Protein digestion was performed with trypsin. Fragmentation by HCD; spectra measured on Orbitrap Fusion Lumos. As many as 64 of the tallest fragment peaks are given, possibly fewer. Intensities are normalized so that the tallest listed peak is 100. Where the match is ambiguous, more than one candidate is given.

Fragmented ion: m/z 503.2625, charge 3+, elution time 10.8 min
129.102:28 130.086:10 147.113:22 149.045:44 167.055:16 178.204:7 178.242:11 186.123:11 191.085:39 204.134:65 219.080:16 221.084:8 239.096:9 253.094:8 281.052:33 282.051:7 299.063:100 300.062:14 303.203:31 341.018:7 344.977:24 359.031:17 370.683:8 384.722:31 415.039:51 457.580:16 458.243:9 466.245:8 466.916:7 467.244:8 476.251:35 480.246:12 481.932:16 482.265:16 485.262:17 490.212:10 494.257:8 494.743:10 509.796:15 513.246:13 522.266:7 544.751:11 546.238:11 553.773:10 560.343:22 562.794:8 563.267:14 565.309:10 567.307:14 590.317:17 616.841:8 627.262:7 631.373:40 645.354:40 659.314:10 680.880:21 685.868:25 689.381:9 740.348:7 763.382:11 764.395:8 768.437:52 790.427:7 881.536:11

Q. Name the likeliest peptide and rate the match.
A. M[Oxidation]AGVDHIHAGTVVGK, probability 0.99

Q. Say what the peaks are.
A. 129.102 y1-H2O, 130.086 y1-NH3, 147.113 y1, 186.123 y2-H2O, 191.085 a2, 204.134 y2, 219.080 b2, 303.203 y3, 384.722 y8++, 481.932 parent-CH4SO+++, 482.265 parent-CH4SO+++ M+1, 509.796 y10++, 544.751 b11-H2O++, 560.343 y6, 567.307 y11++, 616.841 y12++, 627.262 b6, 631.373 y7, 645.354 y13++, 680.880 y14++, 740.348 b7, 768.437 y8, 881.536 y9

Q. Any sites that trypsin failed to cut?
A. There are none.

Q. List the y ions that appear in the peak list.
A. y1, y2, y3, y6, y7, y8, y9, y10, y11, y12, y13 and y14.

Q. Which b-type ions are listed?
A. b2, b6 and b7.